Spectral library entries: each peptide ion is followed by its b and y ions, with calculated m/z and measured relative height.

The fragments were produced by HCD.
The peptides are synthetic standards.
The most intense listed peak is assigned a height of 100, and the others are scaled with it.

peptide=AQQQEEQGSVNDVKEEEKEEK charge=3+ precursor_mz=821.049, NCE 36
147.113 : 18.9 y1
200.103 : 100.0 b2
276.155 : 29.6 y2
328.162 : 26.5 b3
405.198 : 21.4 y3
456.220 : 7.7 b4
524.761 : 10.7 y8^2
533.293 : 30.6 y4
574.296 : 11.7 y9^2
585.263 : 6.4 b5
631.809 : 5.0 y10^2
662.336 : 23.2 y5
688.831 : 12.8 y11^2
738.365 : 9.3 y12^2
781.881 : 8.6 y13^2
791.378 : 22.9 y6
810.392 : 29.7 y14^2
874.421 : 8.2 y15^2
920.421 : 49.4 y7
938.942 : 6.5 y16^2
1003.463 : 9.7 y17^2
1048.516 : 46.6 y8
1147.584 : 25.6 y9
1262.611 : 12.2 y10
1376.654 : 24.6 y11
1475.722 : 7.9 y12
1562.754 : 5.6 y13
1619.776 : 12.8 y14
1747.834 : 2.4 y15

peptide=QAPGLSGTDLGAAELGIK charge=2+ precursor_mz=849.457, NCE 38
147.113 : 83.0 y1
200.103 : 32.4 b2
260.197 : 24.1 y2
297.156 : 15.9 b3
317.218 : 76.8 y3
354.177 : 13.3 b4
430.302 : 100.0 y4
559.345 : 43.8 y5
630.382 : 40.8 y6
701.419 : 19.4 y7
758.441 : 65.7 y8
871.525 : 66.6 y9
940.473 : 14.2 b10
986.552 : 25.3 y10
1087.599 : 14.8 y11
1144.621 : 42.3 y12
1231.653 : 66.5 y13
1401.758 : 23.4 y15
1498.811 : 17.2 y16

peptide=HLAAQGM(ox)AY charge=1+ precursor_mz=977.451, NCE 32
251.150 : 100.0 b2
322.187 : 52.5 b3
393.224 : 62.5 b4
521.283 : 49.1 b5
578.305 : 36.8 b6
725.340 : 26.6 b7
796.377 : 21.0 b8

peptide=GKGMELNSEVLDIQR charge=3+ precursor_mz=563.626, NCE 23
175.119 : 4.0 y1
186.124 : 3.6 b2
303.178 : 10.3 y2
322.690 : 23.6 y5^2
372.224 : 8.1 y6^2
416.262 : 21.9 y3
473.719 : 18.2 b9^2
503.228 : 2.6 b5
523.253 : 14.5 b10^2
531.289 : 96.9 y4
537.283 : 3.0 y9^2
579.795 : 3.4 b11^2
616.312 : 13.7 b6
637.308 : 3.1 b12^2
644.373 : 100.0 y5
730.355 : 12.2 b7
743.441 : 42.1 y6
817.387 : 4.7 b8
946.430 : 38.2 b9
959.516 : 4.9 y8
1045.498 : 30.6 b10

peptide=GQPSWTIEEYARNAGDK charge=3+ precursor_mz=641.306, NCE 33
147.113 : 76.7 y1
186.087 : 67.2 b2
262.140 : 16.9 y2
283.140 : 8.0 b3
319.161 : 10.9 y3
512.246 : 12.9 y9^2
576.768 : 12.8 y10^2
633.310 : 26.7 y11^2
660.342 : 8.7 y6
683.833 : 59.6 y12^2
731.379 : 22.7 y7
776.873 : 52.6 y13^2
820.389 : 69.1 y14^2
868.916 : 100.0 y15^2
894.443 : 37.0 y8
1023.485 : 24.0 y9
1152.528 : 47.4 y10
1265.612 : 21.5 y11
1366.660 : 24.3 y12